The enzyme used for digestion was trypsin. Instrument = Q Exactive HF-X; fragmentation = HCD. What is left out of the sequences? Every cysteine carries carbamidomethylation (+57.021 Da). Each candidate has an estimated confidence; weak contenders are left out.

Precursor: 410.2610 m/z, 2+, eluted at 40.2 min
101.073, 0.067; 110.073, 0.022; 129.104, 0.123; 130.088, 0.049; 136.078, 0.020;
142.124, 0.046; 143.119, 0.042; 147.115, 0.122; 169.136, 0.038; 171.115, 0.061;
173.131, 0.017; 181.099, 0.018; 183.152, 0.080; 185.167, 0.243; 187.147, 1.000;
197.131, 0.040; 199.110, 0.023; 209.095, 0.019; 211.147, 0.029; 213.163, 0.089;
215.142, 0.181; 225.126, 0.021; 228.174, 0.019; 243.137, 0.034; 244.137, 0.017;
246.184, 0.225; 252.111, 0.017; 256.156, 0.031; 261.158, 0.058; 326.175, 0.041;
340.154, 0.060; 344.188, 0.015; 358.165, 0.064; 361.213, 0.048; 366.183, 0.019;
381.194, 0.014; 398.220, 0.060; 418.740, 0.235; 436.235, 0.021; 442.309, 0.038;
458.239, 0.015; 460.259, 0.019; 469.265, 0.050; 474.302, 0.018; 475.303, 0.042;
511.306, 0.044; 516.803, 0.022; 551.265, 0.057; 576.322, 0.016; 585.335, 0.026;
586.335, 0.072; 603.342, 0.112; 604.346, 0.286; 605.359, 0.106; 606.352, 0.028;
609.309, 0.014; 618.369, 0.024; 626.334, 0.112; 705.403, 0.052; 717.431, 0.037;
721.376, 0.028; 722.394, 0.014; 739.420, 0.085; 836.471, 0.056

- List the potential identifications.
  TLYPVVK
Probability: 90%
Lower-ranked matches: none close

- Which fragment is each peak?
  m/z 187.147: a2
m/z 246.184: y2
m/z 215.142: b2
m/z 129.104: y1-H2O
m/z 147.115: y1
m/z 130.088: y1-NH3
m/z 197.131: b2-H2O
m/z 442.309: y4
m/z 136.078: immonium Y
m/z 228.174: y2-H2O
Another precursor seems to contribute: TIEIDVK (2+), giving b3 344.188, y3 361.213, y4 474.302, y5 603.342